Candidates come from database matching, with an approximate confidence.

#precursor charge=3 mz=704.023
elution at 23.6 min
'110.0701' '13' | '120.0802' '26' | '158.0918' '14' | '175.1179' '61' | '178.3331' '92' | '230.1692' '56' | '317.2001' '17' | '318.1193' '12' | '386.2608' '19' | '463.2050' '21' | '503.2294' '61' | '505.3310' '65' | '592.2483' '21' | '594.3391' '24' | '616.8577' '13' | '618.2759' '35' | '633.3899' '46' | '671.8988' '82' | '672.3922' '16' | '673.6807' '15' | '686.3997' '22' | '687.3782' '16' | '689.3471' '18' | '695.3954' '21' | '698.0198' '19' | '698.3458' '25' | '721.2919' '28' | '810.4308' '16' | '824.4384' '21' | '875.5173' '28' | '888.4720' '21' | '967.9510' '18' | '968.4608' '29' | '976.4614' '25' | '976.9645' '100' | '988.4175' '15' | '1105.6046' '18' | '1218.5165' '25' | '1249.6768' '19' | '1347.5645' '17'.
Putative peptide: FK[TMT6plex]QLETEQREEQC[Carbamidomethyl]R (very strong)
Molecular formula: C85[13C]4H145N26[15N]O30S
Monoisotopic mass: 2109.0476 Da
Matched intensity: 58%
Backbone bonds with an ion: 9 of 13
Observed mass: 2109.047 Da
Residues the ladder does not order: F1-K2, L4-E5, T6-E7, Q8-R9
Peaks accounted for: 120.0802 imm F | 158.0918 y1-NH3+ | 175.1179 y1+ | 230.1692 intact tag | 317.2001 b3++ | 318.1193 y2-NH3+ | 463.2050 y3+ | 503.2294 y7++ | 505.3310 b2+ | 592.2483 y4+ | 618.2759 y9++ | 633.3899 b3+ | 695.3954 b9++ | 698.0198 prec-H2O+++ | 698.3458 prec-NH3+++ | 721.2919 y5+ | 824.4384 b11++ | 875.5173 b5+ | 888.4720 b12++ | 968.4608 b13++ | 988.4175 y7-NH3+ | 1105.6046 b7+ | 1218.5165 y9-NH3+ | 1347.5645 y10-NH3+

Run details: The origin of the sample is Homo sapiens. Recorded for this sample: material: cultured cells. Peptides were produced with trypsin as the protease. Spectra from Orbitrap Fusion Lumos, fragmentation method HCD.